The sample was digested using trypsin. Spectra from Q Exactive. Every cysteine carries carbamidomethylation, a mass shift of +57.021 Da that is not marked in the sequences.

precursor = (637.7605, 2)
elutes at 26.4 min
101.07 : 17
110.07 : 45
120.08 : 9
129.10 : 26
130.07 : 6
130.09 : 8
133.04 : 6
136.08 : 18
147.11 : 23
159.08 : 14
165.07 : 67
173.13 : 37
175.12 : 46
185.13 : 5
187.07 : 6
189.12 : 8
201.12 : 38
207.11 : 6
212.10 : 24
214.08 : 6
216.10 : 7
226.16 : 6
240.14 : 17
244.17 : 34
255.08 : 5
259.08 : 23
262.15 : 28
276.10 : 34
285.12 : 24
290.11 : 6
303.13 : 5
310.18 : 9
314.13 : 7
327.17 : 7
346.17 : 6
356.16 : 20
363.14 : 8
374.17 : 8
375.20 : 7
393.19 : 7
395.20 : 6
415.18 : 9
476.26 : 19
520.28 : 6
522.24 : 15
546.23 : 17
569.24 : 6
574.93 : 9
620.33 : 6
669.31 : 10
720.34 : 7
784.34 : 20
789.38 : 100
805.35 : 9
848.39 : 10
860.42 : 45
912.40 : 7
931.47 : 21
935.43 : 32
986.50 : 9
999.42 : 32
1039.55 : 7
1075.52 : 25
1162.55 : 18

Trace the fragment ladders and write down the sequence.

Since the precursor at m/z 637.7605 has charge 2+, its neutral mass is 1273.506 Da.

y ladder (C-terminus first), start = water + proton (19.018):
y1 175.12: +156.10 = R
y3 393.19: +218.07 = a gap that could be A + M(+15.99), or M + S
y4 522.24: +129.05 = E
y5 669.31: +147.07 = F
y6 784.34: +115.03 = D
y7 912.40: +128.06 = Q
y8 999.42: +87.02 = S
From: last y ion; to: whole peptide (MH+); difference: 275.09 = a gap that could be M(+15.99) + Q

For the b series, read from the N-terminus and start from a proton (1.007):
b2 276.10: +275.09 = a gap that could be M(+15.99) + Q
b3 363.14: +87.04 = S

Together the steps give [275.09]SQDFE[218.07]R, with each open stretch written as its mass.

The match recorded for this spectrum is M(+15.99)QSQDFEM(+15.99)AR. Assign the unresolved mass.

275.09: M(+15.99)Q, 275.094 by calculation
218.07: M(+15.99)A, 218.073 by calculation
The peptide's calculated mass is 1273.507 Da.

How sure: 0.99
Fragment ions:
m/z 175.12: y1
m/z 276.10: b2
m/z 935.43: y8-CH4SO
m/z 999.42: y8
m/z 212.10: b2-CH4SO
m/z 259.08: b2-NH3
m/z 784.34: y6
m/z 101.07: imm Q
m/z 522.24: y4
m/z 669.31: y5
m/z 848.39: y7-CH4SO
m/z 120.08: imm F
m/z 363.14: b3
m/z 912.40: y7
m/z 393.19: y3
m/z 720.34: y6-CH4SO